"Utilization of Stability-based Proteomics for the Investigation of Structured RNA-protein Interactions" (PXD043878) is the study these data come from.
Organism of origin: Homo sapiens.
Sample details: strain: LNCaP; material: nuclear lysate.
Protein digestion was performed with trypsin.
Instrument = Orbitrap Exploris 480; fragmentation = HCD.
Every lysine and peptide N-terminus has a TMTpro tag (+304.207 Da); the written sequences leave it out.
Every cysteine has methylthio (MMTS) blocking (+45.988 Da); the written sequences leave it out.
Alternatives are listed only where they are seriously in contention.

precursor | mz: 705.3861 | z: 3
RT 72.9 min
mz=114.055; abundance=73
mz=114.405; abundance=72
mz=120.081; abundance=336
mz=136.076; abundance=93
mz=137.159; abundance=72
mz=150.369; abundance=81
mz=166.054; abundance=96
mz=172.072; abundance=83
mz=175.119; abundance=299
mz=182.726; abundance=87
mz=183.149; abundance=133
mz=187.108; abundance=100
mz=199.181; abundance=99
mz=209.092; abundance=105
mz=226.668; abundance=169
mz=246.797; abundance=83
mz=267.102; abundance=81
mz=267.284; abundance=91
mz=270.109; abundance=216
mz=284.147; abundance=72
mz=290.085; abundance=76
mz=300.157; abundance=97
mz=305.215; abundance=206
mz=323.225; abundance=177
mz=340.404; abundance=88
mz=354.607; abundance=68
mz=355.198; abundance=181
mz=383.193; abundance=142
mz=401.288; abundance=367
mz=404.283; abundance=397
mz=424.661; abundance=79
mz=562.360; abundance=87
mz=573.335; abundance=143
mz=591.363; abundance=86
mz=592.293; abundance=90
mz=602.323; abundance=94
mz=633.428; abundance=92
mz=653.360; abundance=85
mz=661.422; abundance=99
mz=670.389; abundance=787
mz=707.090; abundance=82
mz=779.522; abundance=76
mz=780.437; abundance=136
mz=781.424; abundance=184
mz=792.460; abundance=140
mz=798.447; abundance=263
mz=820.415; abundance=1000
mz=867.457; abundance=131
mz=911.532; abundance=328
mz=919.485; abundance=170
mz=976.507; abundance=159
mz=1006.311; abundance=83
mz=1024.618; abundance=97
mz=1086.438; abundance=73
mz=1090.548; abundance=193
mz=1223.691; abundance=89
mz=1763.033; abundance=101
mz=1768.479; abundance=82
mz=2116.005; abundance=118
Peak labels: 175.12: y1 +R, 401.29: y3 +II, 573.34: y5 +GD, 670.39: y6 +P, 798.45: y7 +Q, 911.53: y8 +I, 1024.62: y9 +L, 404.28: b1 +V, 820.42: b4 +WDD, 919.49: b5 +V, 976.51: b6 +G, 1090.55: b7 +N, 653.36: y6-NH3, 780.44: y7-H2O, 781.42: y7-NH3, 172.07: internal-GN, 270.11: internal-PGD, 383.19: internal-PGDI, 305.22: cleaved tag
Candidate: VWDDVGNLIQPGDIIR (confidence 99%)
Modifications: only the fixed ones; Chemical formula: C89[13C]7H153N23[15N]2O28; Calculated mass: 2113.1492 Da; Backbone bonds with an ion: 11 of 15; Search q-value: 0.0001; Protein: SOSS complex subunit B1 (NABP2, Q9BQ15); Neutral mass: 2113.136 Da; Order not shown by the fragments: W2-D4, G12-D13